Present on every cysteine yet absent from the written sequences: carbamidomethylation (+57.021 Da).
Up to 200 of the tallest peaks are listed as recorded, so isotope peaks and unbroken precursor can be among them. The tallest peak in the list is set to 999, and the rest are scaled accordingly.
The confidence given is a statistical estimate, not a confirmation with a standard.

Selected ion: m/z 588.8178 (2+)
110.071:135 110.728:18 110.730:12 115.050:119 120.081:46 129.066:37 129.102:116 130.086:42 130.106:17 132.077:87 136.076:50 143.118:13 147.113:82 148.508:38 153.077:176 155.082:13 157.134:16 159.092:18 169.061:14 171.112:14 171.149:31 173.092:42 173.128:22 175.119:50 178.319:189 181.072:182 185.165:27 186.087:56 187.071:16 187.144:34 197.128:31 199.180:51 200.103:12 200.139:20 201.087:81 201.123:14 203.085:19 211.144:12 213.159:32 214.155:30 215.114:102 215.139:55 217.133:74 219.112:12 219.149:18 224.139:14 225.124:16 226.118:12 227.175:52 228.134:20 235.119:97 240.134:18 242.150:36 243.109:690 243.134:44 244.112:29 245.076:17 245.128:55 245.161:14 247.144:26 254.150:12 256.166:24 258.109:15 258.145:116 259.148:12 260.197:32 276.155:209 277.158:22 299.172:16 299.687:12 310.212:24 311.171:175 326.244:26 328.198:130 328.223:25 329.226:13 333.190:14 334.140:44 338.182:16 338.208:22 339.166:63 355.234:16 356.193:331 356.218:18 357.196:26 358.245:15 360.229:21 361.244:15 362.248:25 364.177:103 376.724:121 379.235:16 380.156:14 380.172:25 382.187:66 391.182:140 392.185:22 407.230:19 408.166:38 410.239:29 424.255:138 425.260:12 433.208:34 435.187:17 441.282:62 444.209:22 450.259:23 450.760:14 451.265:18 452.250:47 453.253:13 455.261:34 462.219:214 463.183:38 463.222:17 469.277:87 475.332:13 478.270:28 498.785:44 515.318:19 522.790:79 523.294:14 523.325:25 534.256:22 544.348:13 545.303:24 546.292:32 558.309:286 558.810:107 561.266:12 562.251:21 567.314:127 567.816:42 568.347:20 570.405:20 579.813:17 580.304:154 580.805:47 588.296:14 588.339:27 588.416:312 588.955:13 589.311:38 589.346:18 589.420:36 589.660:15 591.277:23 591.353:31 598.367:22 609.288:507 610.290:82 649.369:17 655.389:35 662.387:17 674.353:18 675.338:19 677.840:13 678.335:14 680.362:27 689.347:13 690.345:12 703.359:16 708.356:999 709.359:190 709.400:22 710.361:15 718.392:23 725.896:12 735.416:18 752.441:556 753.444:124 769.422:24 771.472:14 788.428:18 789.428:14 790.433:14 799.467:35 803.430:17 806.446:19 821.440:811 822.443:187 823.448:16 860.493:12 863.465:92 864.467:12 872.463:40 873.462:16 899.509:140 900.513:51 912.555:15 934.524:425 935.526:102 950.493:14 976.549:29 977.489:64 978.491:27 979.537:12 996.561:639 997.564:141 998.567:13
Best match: GGQLIVFADEK
Reliability: secure, 99%
Theoretical neutral mass: 1175.6186 Da
Bond coverage: 9 of 10
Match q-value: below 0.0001
Observed mass: 1175.621 Da
Peak annotations:
b2 115.050
immonium F 120.081
y1-H2O 129.102
y1-NH3 130.086
y1-H2O isotope 130.106
y1 147.113
int IV-CO 185.165
int GQ 186.087
int AD 187.071
int LI-CO 199.180
int IV 213.159
int QL-CO 214.155
a3 215.114
int FA 219.112
int VF-CO 219.149
int LI 227.175
int QL 242.150
b3 243.109
b3 isotope 244.112
int DE 245.076
int VF 247.144
y2-H2O 258.145
y2-H2O isotope 259.148
y2 276.155
y2 isotope 277.158
int GQL 299.172
int LIV 326.244
a4 328.198
int FAD 334.140
b4-H2O 338.182
b4-NH3 339.166
int QLI 355.234
b4 356.193
b4 isotope 357.196
int IVF 360.229
y3 391.182
y3 isotope 392.185
int VFAD 433.208
a5 441.282
y4-H2O 444.209
b5-NH3 452.250
b5-NH3 isotope 453.253
y4 462.219
int FADE 463.183
y4 isotope 463.222
b5 469.277
y9-H2O++ 522.790
y9-H2O++ isotope 523.294
b6 568.347
p-H2O++ 579.813
p-NH3++ 580.304
p-NH3++ isotope 580.805
y5-H2O 591.277
y5 609.288
y5 isotope 610.290
y6 708.356
y6 isotope 709.359
y6 2nd isotope 710.361
b8-NH3 769.422
y7-H2O 803.430
y7 821.440
y7 isotope 822.443
y7 2nd isotope 823.448
y8 934.524
y8 isotope 935.526

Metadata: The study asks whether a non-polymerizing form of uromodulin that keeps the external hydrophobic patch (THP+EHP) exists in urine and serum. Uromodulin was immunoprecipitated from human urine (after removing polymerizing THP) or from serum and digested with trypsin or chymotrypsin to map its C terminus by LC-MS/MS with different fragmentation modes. Recorded for this sample: organism: Homo sapiens; method: Orbitrap Fusion Lumos, trypsin digest, EThcD. Cleavage enzyme: trypsin. Note that fragmentation was by HCD.